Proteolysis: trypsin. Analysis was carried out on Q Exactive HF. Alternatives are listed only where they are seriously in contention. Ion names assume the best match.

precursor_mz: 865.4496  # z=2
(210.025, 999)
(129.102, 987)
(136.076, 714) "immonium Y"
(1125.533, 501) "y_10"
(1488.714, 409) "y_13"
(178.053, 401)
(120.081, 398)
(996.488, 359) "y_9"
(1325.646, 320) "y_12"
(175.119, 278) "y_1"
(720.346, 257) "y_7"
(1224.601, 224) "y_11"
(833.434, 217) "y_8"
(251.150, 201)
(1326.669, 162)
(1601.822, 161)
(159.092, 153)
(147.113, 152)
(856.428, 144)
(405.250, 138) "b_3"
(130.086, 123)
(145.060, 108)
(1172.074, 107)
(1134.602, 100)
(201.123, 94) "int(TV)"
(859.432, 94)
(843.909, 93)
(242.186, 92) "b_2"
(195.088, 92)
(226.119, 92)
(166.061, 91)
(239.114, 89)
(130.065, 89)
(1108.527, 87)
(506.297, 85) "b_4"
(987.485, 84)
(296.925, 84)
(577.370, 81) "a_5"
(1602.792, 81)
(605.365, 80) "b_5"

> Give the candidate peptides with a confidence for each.
KLYTVEYLSNMVGGR 99%